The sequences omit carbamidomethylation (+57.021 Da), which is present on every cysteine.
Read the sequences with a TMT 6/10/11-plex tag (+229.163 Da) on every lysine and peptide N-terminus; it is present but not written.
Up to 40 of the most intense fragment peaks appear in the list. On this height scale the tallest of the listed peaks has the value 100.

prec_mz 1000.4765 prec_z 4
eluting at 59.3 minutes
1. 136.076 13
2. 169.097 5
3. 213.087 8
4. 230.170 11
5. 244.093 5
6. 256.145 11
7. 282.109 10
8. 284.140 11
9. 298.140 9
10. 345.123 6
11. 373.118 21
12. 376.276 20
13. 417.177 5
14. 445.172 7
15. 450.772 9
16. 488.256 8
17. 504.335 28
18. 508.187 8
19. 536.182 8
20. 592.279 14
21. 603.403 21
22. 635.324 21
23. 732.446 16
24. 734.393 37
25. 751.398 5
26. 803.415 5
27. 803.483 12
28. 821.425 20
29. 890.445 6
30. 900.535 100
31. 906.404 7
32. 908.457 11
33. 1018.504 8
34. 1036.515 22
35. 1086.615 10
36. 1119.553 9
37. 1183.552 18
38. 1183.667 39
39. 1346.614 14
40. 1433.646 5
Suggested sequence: EEFVSSQM(ox)YSTNYDQILPDCYPWPAEVQK (confidence 99%)
Modifications: oxidation on M8 | Mass error: -0.7 ppm | Bond coverage: 17 of 28 | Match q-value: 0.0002 | From protein: NADP-dependent malic enzyme (Me1, P06801) | Observed mass: 3997.877 Da | Stretches of unproven order: E1-E2, T11-Y21
Assignments:
imm. Y: 136.08
int(PA): 169.10
int(PD): 213.09
cleaved tag: 230.17
int(DQ): 244.09
int(PW-CO): 256.15
int(PW): 284.14
int(PAE): 298.14
int(PDC): 373.12
y1: 376.28
y6^2: 450.77
b2: 488.26
y2: 504.34
int(PDCY): 536.18
y3: 603.40
b3: 635.32
y4: 732.45
b4: 734.39
b5-H2O: 803.42
y5: 803.48
b5: 821.43
b6-H2O: 890.45
y6: 900.54
b6: 908.46
b7-H2O: 1018.50
b7: 1036.52
y7: 1086.62
b8-CH4SO: 1119.55
b8: 1183.55
y8: 1183.67
b9: 1346.61
b10: 1433.65

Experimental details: Taxon: Mus musculus. Sample conditions: run type: fraction series; material: liver; genotype: Hlcs floxed; time: 24 h fasted; tmt mix: eGFP-injected control and iCre-injected Hlcs liver knockout; fraction: 1. The proteins were cleaved with trypsin. Recorded with HCD fragmentation (instrument: Orbitrap Fusion Lumos).